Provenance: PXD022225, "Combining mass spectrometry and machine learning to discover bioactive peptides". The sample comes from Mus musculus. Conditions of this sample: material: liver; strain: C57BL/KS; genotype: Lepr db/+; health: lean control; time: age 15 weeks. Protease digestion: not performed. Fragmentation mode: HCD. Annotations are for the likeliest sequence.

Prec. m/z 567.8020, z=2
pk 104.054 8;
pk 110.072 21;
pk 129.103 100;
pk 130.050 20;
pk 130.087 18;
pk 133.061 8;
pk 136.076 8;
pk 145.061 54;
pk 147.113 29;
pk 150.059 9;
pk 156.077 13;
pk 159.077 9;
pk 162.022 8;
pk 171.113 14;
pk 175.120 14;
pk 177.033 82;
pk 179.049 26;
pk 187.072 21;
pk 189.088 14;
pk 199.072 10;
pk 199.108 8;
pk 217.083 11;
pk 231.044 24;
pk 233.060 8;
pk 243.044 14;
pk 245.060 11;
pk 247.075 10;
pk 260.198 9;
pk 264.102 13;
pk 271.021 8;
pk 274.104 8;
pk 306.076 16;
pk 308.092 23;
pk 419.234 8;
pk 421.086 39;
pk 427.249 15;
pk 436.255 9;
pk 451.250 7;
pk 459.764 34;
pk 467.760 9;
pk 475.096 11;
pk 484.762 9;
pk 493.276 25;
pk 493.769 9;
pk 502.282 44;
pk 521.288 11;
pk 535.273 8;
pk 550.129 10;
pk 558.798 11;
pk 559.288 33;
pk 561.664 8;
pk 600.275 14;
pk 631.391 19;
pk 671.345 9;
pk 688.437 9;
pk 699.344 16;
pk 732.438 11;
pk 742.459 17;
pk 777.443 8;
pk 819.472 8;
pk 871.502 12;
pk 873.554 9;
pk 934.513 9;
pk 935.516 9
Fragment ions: 150.059 is y1 +M, 264.102 is y2 +N, 459.764 is y7++, 217.083 is b2 +SE, 742.459 is b6, 871.502 is b7 +E, 436.255 is b7++, 493.276 is b8++ +N, 247.075 is y2-NH3, 451.250 is y7-NH3++, 199.072 is b2-H2O, 427.249 is b7-H2O++, 484.762 is b8-NH3++, 189.088 is a2, 558.798 is precursor-H2O++, 559.288 is precursor-NH3++, 104.054 is imm. M
Proposed peptide: SEKRIKENM (0.98)
Modified residues: none
Precursor mass error: +2.8 ppm
Matched intensity: 23%
Bond coverage: 4 of 8
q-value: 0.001
Protein match: Estradiol 17 beta-dehydrogenase 5 (Akr1c6, P70694)
Protein positions: 273-281
Precursor neutral mass: 1133.589 Da
Order taken from the database: S1-E2, K3-K6